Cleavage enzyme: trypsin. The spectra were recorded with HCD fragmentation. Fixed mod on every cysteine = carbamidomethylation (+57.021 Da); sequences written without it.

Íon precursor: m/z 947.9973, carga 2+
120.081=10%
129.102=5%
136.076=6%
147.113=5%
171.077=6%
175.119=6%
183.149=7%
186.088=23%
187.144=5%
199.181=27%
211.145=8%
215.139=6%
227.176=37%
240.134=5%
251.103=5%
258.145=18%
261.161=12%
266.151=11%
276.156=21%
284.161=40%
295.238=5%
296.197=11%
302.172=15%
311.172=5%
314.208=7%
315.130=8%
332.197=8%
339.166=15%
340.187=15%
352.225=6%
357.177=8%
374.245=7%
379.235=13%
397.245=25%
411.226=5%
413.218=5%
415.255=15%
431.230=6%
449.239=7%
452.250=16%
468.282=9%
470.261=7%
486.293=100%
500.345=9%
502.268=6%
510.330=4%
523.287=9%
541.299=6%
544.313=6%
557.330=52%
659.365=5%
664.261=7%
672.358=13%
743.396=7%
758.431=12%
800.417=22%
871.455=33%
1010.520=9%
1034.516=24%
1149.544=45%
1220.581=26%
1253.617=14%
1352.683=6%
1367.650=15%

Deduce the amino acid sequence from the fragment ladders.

In neutral form, the 2+ precursor at m/z 947.9973 has a mass of 1893.980 Da.

The y ions, taken from the C-terminus, build up from water plus a proton (19.018):
y1 147.113: +128.095 = K
y2 276.156: +129.043 = E
y4 486.293: +210.137 = a mass that would fit L/I + P
y5 557.330: +71.037 = A
y6 672.358: +115.028 = D
y7 743.396: +71.038 = A
y8 800.417: +57.021 = G
y9 871.455: +71.038 = A
y10 1034.516: +163.061 = Y
y11 1149.544: +115.028 = possibly D
y12 1220.581: +71.037 = A
y13 1367.650: +147.069 = F
Subtract the last y ion from the whole peptide (MH+): 527.34 = a stretch that the mass alone does not identify

Starting from a proton (1.007), the b series reads from the N-terminus:
b2 227.176: +226.169 = possibly L/I + L/I
b3 314.208: +87.032 = S
b4 415.255: +101.047 = T

Between the cleavages of b 415.255 and y 1367.650, by the precursor mass: 113.09 = L/I

Reading, N- to C-terminus: <gap 226.169>STLFA<gap 115.028>YAGADA<gap 210.137>EK (unresolved stretches are given as masses). L is written for L/I.

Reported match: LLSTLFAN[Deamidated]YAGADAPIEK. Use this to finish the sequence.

226.169 = LL (calculated 226.168)
115.028 = N[Deamidated] (calculated 115.027)
210.137 = PI (calculated 210.137)
Whole peptide: calculated 1893.972 Da, measured 1893.980.

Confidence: 0.99
Fragment matches:
ion	m/z
F immonium	120.08
y1-H2O	129.10
Y immonium	136.08
y1	147.11
int PI-CO	183.15
int TL-CO	187.14
a2	199.18
int PI	211.15
int TL	215.14
b2	227.18
y2-H2O	258.15
int LF	261.16
y2	276.16
int LST-H2O	284.16
b3-H2O	296.20
int LST	302.17
b3	314.21
int AGAD	315.13
int LFA	332.20
int PIE	340.19
b4-H2O	397.25
int APIE	411.23
b4	415.26
int STLF	449.24
y4-H2O	468.28
y4	486.29
b5-H2O	510.33
y5	557.33
y6	672.36
y7	743.40
y8	800.42
y9	871.46
y10	1034.52
y11	1149.54
y12	1220.58
y13	1367.65